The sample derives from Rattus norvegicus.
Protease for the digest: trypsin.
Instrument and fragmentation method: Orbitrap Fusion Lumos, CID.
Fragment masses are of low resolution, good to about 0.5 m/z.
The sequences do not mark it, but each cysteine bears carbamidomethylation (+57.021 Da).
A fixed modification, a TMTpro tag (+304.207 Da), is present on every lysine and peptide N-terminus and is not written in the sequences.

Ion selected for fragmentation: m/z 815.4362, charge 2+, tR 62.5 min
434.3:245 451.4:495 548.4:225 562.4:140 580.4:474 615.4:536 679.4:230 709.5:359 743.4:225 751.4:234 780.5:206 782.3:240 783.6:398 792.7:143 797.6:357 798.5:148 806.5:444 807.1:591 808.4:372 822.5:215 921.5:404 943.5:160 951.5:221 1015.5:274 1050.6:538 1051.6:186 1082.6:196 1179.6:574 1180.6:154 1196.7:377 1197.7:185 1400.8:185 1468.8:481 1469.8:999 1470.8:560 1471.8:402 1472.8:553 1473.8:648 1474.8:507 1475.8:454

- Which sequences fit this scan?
  ENMELEEK
Posterior probability: 99%

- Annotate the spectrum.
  {"b1": 434.3, "y1": 451.4, "b2": 548.4, "y2-18": 562.4, "y2": 580.4, "b3": 679.4, "y3": 709.5, "a4": 780.5, "precursor-18^2": 806.5, "b4": 808.4, "y4": 822.5, "b5": 921.5, "y5": 951.5, "b6": 1050.6, "b6 iso1": 1051.6, "y6": 1082.6, "b7": 1179.6, "b7 iso1": 1180.6, "y7": 1196.7, "y7 iso1": 1197.7}